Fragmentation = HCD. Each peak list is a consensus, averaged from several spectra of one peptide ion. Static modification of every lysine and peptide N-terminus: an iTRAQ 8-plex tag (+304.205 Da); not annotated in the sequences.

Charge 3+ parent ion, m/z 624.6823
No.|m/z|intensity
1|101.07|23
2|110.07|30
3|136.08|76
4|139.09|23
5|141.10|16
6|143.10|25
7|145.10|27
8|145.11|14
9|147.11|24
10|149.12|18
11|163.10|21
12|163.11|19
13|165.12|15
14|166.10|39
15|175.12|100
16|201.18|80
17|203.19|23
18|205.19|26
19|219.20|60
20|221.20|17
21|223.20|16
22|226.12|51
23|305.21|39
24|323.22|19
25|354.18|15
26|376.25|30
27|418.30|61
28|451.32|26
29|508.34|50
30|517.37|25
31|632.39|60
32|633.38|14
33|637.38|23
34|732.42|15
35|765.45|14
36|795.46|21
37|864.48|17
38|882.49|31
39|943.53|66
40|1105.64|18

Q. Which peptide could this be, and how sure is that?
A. IVDYSPQQEGK - firm, 99%

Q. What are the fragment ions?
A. 101.07 is immonium Q; 136.08 is immonium Y; 305.21 is intact tag; 354.18 is int(PQQ); 418.30 is b1; 451.32 is y1; 508.34 is y2; 517.37 is b2; 632.39 is b3; 637.38 is y3; 765.45 is y4; 795.46 is b4; 864.48 is b5-H2O; 882.49 is b5

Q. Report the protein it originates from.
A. Transcription elongation factor GreB (greB, P30128), residues 74 to 84.

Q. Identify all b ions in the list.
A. b1, b2, b3, b4 and b5.

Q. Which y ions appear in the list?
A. y1, y2, y3 and y4.